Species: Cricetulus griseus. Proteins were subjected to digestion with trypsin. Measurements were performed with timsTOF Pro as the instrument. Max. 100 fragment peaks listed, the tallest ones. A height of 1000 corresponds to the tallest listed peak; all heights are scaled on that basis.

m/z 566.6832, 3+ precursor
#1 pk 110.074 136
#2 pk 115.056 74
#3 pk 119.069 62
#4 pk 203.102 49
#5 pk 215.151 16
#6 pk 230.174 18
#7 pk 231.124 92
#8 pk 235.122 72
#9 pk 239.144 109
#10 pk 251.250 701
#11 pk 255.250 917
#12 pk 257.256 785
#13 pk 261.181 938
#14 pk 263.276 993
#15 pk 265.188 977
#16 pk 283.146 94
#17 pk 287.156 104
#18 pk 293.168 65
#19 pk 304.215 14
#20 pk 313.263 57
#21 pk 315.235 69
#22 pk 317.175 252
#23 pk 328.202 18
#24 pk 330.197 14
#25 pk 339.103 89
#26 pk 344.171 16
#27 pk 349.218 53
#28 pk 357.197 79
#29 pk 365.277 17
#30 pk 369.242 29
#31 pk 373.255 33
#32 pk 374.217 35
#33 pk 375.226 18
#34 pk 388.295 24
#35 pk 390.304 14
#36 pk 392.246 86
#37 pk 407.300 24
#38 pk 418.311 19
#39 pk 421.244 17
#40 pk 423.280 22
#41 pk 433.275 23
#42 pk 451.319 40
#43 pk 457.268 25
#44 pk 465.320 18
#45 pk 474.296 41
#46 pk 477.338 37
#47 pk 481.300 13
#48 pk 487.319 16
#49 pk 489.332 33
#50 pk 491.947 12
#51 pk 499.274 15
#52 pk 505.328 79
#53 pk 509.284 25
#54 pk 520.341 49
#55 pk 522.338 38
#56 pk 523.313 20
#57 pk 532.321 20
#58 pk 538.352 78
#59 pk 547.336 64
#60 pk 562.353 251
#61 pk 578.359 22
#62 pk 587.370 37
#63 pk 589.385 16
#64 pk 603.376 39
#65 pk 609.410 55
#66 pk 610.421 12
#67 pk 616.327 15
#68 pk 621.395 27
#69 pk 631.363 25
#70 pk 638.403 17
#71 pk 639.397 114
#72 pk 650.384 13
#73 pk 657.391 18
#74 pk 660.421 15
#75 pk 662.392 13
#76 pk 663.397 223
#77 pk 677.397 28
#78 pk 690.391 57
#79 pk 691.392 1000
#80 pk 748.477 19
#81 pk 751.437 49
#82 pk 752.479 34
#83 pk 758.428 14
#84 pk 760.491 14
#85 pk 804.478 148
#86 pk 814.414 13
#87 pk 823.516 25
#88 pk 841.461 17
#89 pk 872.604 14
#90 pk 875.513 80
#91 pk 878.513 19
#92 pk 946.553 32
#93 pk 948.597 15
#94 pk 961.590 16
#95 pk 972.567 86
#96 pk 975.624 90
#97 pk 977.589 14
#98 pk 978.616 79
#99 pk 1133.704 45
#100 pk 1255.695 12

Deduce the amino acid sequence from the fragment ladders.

With m/z 566.6832 and charge 3+, the precursor has a neutral mass of 1697.028 Da.

y ions in order from the C-terminus, measured from water plus a proton (19.018):
y1 451.319: +432.301 = K(+304.21)
y2 538.352: +87.033 = S
y3 639.397: +101.045 = T
y4 752.479: +113.082 = L/I
y5 823.516: +71.037 = A
Going from the last y ion to the whole peptide (MH+): 874.52 = a gap, not read here

Reading the b ions from the N-terminus, with a proton (1.007) as the start:
b1 392.246: +391.239 = S with the terminal +304.21
b2 505.328: +113.082 = L/I
b3 562.353: +57.025 = G
b4 691.392: +129.039 = E
b5 804.478: +113.086 = L/I
b6 875.513: +71.035 = A
b7 946.553: +71.040 = A

The sequence assigned to this spectrum is (+304.21)-SLGEIAALTSK(+304.21), and its computed mass is 1697.022 Da. The masses do not tell L from I, so that choice is not read from the ladders.

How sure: confident
Peaks accounted for: b1 = 392.246 | y1 = 451.319 | a2 = 477.338 | b2-18 = 487.319 | b2 = 505.328 | y2-18 = 520.341 | y2 = 538.352 | b3 = 562.353 | y3-18 = 621.395 | y3 = 639.397 | a4 = 663.397 | b4 = 691.392 | y4 = 752.479 | b5 = 804.478 | y5 = 823.516 | b6 = 875.513 | b7 = 946.553